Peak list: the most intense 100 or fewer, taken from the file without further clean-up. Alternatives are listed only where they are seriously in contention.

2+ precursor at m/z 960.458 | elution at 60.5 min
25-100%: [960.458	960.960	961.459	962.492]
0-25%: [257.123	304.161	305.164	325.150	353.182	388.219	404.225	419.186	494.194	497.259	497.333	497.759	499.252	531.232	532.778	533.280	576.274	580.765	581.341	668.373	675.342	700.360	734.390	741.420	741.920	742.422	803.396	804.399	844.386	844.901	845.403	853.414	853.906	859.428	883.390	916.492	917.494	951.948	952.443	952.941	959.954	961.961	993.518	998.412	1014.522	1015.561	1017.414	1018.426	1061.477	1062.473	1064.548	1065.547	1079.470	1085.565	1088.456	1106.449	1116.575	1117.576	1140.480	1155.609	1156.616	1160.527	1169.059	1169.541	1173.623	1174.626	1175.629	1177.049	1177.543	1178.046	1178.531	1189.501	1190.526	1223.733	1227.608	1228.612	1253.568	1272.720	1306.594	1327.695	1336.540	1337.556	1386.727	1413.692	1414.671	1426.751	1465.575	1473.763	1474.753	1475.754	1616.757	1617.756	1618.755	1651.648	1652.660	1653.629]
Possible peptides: unknown
Precursor neutral mass: 1918.901 Da

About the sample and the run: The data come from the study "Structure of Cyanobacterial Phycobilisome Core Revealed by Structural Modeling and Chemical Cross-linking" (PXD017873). Organism(s): Synechocystis sp. PCC 6803 substr. GT-S. Sample details: treatment: BS3 chemical cross-linking. For digestion, trypsin was used. Acquisition instrument: Q Exactive HF.